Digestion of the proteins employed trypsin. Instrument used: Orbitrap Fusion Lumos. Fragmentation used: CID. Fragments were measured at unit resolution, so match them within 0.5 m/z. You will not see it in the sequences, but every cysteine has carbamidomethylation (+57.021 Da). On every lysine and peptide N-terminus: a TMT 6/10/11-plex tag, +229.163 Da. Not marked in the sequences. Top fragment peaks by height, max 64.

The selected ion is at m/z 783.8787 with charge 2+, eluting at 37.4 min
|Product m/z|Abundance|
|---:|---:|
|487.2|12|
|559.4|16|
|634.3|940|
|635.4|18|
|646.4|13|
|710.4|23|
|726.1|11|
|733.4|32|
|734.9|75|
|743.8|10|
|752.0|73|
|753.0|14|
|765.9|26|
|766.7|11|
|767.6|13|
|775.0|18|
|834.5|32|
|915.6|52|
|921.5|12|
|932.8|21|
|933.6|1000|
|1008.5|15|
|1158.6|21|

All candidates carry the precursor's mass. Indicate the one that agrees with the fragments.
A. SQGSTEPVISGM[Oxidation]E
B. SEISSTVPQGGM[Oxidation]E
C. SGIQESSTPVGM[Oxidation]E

Chosen: B (SEISSTVPQGGM[Oxidation]E).

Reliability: confident, 99%
Fragment ions: 559.4 [b3], 634.3 [y6], 635.4 [y6 isotope], 646.4 [b4], 915.6 [b7-H2O], 933.6 [b7], 1158.6 [b9]